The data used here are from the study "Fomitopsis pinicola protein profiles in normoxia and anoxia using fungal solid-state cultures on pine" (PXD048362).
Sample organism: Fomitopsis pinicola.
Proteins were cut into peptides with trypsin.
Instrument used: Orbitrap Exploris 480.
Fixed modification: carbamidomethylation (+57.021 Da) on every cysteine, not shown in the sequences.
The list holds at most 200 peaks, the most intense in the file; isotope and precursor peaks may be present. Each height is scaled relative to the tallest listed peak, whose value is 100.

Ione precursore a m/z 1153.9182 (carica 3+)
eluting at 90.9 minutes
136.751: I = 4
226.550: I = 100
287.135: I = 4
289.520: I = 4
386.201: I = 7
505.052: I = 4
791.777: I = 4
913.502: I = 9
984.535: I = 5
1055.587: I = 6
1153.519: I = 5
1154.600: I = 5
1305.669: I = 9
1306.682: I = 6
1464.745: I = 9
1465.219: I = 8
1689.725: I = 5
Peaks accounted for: 1305.669 -> y_12 | 913.502 -> y_8 | 386.201 -> b_4 | 1055.587 -> y_10 | 1306.682 -> y_12 13C | 984.535 -> y_9 | 287.135 -> b_3
Peptide: ATNVFPAIGASLDHTDSASSVISYAAPNTLELAR
Estimated probability: 60%
Other contenders: other (prob. 40%)